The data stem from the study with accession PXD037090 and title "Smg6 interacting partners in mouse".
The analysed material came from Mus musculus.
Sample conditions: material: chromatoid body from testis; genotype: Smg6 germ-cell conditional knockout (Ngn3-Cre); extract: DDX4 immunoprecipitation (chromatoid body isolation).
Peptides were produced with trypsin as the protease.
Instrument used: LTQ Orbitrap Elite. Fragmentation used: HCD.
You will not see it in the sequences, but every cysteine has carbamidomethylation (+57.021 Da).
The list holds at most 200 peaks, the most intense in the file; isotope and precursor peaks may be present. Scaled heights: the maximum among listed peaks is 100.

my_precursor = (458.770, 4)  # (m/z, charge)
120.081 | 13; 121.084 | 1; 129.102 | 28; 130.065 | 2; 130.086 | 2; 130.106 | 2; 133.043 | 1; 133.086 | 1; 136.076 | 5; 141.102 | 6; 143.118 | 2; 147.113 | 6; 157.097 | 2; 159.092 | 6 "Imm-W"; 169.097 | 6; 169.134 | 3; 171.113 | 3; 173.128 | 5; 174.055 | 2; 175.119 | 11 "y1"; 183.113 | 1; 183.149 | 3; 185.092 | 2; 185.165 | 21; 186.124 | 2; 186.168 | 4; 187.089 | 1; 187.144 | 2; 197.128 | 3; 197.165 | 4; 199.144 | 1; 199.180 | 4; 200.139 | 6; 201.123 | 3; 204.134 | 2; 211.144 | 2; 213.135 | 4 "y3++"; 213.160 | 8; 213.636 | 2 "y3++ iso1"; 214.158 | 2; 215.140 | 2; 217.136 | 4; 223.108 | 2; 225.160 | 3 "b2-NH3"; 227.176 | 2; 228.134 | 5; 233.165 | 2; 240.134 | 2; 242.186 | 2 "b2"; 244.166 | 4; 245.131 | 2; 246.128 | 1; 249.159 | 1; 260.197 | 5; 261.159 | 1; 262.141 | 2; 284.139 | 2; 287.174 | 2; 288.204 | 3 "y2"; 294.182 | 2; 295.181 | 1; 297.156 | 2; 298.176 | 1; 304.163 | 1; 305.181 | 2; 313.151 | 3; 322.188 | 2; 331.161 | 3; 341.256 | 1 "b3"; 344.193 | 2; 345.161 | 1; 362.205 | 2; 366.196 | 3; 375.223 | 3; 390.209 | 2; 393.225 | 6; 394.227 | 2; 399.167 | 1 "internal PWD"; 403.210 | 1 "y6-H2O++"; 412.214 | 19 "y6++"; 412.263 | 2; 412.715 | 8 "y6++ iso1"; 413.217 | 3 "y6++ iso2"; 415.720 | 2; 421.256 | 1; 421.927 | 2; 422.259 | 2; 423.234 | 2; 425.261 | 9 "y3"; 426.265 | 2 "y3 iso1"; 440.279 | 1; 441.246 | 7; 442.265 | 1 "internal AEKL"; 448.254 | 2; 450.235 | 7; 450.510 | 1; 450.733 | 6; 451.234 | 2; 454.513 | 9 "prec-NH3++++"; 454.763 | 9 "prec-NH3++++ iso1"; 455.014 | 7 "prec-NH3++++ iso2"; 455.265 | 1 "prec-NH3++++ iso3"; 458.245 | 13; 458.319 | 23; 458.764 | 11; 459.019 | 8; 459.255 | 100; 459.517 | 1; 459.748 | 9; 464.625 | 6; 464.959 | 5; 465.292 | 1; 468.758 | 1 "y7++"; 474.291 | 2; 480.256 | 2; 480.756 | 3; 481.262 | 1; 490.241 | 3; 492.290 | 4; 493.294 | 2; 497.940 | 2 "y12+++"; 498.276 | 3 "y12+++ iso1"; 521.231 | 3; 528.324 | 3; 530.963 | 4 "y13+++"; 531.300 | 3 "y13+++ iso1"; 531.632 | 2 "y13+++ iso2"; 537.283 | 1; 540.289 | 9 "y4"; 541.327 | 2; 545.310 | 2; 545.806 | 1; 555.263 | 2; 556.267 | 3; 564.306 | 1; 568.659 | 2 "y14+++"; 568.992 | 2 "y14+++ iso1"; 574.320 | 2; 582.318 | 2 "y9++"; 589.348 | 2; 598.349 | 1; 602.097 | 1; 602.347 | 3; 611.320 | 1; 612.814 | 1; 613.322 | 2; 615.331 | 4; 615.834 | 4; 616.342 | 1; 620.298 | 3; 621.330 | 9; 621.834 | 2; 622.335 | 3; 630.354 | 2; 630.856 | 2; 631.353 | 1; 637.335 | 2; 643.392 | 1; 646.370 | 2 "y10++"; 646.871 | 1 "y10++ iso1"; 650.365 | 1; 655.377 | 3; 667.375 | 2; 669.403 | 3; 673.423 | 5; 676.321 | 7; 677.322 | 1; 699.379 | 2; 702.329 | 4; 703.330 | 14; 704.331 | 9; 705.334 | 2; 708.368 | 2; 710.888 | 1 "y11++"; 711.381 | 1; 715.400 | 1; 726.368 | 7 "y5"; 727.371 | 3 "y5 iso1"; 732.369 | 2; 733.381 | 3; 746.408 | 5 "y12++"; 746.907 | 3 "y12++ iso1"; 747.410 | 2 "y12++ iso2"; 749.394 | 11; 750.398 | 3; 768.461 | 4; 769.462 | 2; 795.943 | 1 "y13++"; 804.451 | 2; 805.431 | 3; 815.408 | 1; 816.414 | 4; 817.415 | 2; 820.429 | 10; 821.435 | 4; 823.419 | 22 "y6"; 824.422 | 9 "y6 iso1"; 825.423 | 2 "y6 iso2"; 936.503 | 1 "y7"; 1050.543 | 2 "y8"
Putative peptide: KLVAEKLNIPWDHIR (0.99)
PTMs: none; Backbone bonds with an ion: 14 of 14; Source protein: L-aminoadipate-semialdehyde dehydrogenase-phosphopantetheinyl transferase (Aasdhppt, Q9CQF6); Organism: Mus musculus; Precursor neutral mass: 1831.051 Da